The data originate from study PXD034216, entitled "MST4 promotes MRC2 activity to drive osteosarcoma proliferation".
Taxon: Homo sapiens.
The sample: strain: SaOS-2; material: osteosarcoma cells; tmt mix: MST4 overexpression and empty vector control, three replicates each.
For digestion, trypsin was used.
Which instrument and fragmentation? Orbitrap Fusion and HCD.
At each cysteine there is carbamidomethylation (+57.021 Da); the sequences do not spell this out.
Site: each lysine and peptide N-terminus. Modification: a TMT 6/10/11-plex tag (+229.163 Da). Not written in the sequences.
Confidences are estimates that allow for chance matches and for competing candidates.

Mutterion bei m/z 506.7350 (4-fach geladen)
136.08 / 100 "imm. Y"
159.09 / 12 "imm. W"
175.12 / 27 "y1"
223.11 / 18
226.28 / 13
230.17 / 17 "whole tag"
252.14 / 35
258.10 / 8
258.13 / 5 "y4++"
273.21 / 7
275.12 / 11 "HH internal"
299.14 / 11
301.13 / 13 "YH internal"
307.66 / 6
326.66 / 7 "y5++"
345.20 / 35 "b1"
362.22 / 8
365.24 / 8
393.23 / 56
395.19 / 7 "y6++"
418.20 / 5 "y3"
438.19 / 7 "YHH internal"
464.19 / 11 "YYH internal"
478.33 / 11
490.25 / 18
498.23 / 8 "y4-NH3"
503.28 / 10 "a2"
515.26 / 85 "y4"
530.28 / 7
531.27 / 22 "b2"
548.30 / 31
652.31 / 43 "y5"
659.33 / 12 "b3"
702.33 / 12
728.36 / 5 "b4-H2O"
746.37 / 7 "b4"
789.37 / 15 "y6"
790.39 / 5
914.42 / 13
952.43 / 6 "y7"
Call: DWQSYYYHHPQDR, 0.99
Modified residues: only the fixed ones; Molecular formula: C90[13C]4H123N24[15N]O26; Calculated monoisotopic mass: 2022.9176 Da; Error: -3.3 ppm; Bonds covered: 10 of 12; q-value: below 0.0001; Source protein: Heterogeneous nuclear ribonucleoprotein U-like protein 2 (HNRNPUL2, Q1KMD3); Protein's organism: Homo sapiens; Observed mass: 2022.911 Da; Order not shown by the fragments: Q11-D12